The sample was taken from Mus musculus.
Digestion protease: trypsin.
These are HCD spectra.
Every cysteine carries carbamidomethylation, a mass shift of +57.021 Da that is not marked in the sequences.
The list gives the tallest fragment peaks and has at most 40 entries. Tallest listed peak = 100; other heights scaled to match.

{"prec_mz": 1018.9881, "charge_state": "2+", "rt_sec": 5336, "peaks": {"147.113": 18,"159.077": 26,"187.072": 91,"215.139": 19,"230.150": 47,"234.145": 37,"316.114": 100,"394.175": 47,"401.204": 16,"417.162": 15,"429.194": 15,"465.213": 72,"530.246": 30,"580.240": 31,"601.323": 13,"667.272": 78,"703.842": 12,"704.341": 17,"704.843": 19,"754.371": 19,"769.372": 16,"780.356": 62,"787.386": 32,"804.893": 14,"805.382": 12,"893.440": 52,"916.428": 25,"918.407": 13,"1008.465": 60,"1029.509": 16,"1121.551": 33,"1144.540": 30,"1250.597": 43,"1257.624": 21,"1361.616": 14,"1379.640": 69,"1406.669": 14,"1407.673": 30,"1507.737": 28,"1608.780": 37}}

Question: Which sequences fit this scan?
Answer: GEEITKEEIDILSDACSK (confidence 0.99)

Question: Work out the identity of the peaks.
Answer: b3 316.114, b2 187.072, y6 667.272, y4 465.213, y12 1379.640, y7 780.356, y9 1008.465, y8 893.440, y3 394.175, int(TK) 230.150, y11 1250.597, y14 1608.780, y2 234.145, y10 1121.551, b7 787.386, y5 580.240, b5 530.246, b10 1144.540, y13 1507.737, a2 159.077, b8 916.428, b11 1257.624, y13²⁺ 754.371, int(IT) 215.139, y1 147.113, b7-H2O 769.372, b9 1029.509, a4 401.204, b4 429.194, y12-H2O 1361.616, y14²⁺ 804.893